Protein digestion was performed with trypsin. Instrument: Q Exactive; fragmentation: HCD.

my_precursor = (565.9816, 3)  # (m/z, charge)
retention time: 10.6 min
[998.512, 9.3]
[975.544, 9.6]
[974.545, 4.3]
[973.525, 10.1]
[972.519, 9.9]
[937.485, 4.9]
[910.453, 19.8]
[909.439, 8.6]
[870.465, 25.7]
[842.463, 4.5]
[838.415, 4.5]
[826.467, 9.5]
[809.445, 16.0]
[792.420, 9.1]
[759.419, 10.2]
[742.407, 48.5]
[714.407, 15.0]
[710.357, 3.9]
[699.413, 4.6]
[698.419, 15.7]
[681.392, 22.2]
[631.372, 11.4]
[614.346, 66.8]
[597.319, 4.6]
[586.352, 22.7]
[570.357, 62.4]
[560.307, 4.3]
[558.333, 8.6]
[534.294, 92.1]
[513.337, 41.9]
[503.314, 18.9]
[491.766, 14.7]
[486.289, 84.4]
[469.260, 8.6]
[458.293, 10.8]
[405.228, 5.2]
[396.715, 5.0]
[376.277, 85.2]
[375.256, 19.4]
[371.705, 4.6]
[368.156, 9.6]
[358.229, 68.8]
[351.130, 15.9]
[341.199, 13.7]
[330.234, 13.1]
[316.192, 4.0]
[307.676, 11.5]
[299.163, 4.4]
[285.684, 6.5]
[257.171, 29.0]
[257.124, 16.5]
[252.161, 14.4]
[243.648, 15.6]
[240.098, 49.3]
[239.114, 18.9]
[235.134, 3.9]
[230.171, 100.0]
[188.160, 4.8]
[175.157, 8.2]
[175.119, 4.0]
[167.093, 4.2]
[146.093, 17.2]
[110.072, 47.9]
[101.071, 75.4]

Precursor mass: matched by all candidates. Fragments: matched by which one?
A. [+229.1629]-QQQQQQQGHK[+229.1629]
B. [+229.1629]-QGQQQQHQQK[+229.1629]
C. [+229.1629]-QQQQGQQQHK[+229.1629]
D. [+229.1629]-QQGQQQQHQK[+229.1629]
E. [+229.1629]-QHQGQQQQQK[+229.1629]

[+229.1629]-QQQQQQQGHK[+229.1629], listed as A.

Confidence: high
Assigned peaks:
y1+: 376.277
y2+: 513.337
y2++: 257.171
y3+: 570.357
y3++: 285.684
y4+: 698.419
y5+: 826.467
b1+: 358.229
b2+: 486.289
b3+: 614.346
b4+: 742.407
b5+: 870.465
y4-NH3+: 681.392
y4-NH3++: 341.199
y5-NH3+: 809.445
y5-NH3++: 405.228
b2-NH3+: 469.260
b3-NH3+: 597.319
a1+: 330.234
a2+: 458.293
a3+: 586.352
a4+: 714.407
precursor-NH3+++: 560.307
internal-QQ: 257.124
immonium Q: 101.071
immonium H: 110.072
cleaved tag: 230.171